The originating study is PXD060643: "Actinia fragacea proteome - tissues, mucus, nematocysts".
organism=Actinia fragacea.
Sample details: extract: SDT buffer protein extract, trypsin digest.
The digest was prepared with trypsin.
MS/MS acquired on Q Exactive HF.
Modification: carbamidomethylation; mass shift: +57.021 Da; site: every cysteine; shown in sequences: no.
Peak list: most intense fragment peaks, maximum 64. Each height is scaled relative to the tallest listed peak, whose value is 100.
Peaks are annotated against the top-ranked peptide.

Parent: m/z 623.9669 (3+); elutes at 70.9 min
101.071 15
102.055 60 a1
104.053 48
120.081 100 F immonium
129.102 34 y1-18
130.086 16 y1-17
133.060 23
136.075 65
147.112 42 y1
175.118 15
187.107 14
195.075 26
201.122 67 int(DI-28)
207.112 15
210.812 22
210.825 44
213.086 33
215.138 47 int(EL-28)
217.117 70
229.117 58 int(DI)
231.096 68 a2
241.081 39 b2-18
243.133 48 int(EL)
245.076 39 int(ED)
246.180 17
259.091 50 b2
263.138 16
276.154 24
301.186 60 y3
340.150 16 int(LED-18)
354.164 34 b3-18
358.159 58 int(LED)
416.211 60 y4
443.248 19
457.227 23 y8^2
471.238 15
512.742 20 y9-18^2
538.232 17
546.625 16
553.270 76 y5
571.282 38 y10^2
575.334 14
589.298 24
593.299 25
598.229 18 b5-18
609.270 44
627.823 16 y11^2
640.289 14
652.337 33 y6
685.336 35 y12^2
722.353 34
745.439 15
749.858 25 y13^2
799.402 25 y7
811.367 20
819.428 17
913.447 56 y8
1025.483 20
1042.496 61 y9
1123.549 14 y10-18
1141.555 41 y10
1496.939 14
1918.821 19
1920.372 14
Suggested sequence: EELEDIVENFVHN[Deamidated]GPK
Probability: 99%
Share of listed intensity explained: 64%; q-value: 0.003; Source protein: Alpha-adducin-like (LOC116296815, A0A6P8HWJ8); Protein positions: 57-72; Observed mass: 1868.879 Da; Order not fixed by the main ion series: G14-P15